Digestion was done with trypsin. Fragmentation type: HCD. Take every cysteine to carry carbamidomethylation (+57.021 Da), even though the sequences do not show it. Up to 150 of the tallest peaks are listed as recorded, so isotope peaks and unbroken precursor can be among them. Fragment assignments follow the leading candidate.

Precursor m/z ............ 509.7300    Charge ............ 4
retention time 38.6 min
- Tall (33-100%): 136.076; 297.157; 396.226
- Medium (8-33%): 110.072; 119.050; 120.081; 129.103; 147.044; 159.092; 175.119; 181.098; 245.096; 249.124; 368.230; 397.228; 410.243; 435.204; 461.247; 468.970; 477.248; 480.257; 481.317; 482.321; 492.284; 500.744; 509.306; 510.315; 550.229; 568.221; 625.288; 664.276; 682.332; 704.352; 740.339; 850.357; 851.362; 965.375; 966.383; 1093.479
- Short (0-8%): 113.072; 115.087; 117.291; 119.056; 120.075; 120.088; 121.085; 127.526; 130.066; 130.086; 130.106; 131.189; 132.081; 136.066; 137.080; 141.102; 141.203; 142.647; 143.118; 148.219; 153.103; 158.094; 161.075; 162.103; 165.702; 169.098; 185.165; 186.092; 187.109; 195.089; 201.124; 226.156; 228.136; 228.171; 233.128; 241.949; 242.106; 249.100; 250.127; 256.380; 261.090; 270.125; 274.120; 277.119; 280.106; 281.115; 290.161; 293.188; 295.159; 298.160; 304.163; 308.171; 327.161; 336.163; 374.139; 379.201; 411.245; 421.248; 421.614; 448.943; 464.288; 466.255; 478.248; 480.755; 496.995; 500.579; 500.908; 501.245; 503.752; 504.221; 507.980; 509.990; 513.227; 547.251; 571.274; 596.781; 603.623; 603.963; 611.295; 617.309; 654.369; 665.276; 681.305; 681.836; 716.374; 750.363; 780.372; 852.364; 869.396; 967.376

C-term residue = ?
It is arginine (R).

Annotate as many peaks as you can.
y_1 +R = 175.119; y_2 +E = 304.163; y_3 +M = 435.204; y_4 +D = 550.229; y_5 +N = 664.276; y_6 +W = 850.357; y_7 +D = 965.375; y_8 +K = 1093.479; y_8^2 = 547.251; y_9^2 +V = 596.781; y_11^2 +GI = 681.836; y_12^2 +H = 750.363; y_12^3 = 500.579; y_15^4 +PM[Oxidation]E = 468.970; y_1-NH3 = 158.094; b_7-CH4SO = 780.372; a_2 = 233.128; int(HGI) = 308.171; int(PM[Oxidation]E) = 374.139; int(PM[Oxidation]EHG) = 568.221; int(PM[Oxidation]EHGI) = 681.305; immonium H = 110.072; immonium Y = 136.076; immonium W = 159.092; immonium Y iso1 = 137.080; y_5 iso1 = 665.276; y_6 iso1 = 851.362; y_6 iso2 = 852.364; y_7 iso1 = 966.383

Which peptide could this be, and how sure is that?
{"YPM[Oxidation]EHGIVKDWNDMER": 0.99}